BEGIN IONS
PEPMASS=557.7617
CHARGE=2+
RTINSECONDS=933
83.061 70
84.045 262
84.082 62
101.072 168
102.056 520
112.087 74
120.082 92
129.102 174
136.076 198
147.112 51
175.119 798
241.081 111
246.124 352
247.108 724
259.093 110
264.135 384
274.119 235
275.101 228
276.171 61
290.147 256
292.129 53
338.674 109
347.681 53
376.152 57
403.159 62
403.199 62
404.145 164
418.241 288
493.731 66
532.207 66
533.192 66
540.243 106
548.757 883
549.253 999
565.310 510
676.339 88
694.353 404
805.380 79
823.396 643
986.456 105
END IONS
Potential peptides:
* QYEEFKDR [near certain, 99%]
Mods: none
Elemental formula: C49H71N13O17
Mass error: -0.2 ppm
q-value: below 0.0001
Protein match: Transcription termination/antitermination protein NusA (nusA, A1B585)
Taxon: Paracoccus denitrificans
Order not shown by the fragments: none
Peak assignments: 549.253 -> parent-NH3++, 548.757 -> parent-H2O++, 175.119 -> y1, 823.396 -> y6, 102.056 -> E immonium, 565.310 -> y4, 694.353 -> y5, 264.135 -> a2, 418.241 -> y3, 84.045 -> E-H2O immonium, 290.147 -> y2, 274.119 -> b2-H2O, 275.101 -> b2-NH3, 136.076 -> Y immonium, 101.072 -> a1, 404.145 -> b3-NH3, 241.081 -> internal-EE-H2O, 259.093 -> internal-EE, 338.674 -> y5-H2O++, 986.456 -> y7, 120.082 -> F immonium, 676.339 -> y5-H2O, 805.380 -> y6-H2O, 112.087 -> R-NH3 immonium, 493.731 -> y7++, 533.192 -> b4-NH3, 532.207 -> b4-H2O, 84.082 -> K-NH3 immonium, 403.199 -> y6-H2O++, 403.159 -> b3-H2O, 276.171 -> internal-FK, 292.129 -> b2, 347.681 -> y5++

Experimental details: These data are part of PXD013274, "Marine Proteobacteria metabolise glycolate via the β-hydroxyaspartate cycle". Species: Paracoccus denitrificans PD1222. Recorded for this sample: strain: PD1222; material: cells; time: mid-exponential phase; extract: SDS lysate, tryptic peptides (SP3). The protein sample was treated with trypsin for digestion. The measurements were made on Q Exactive.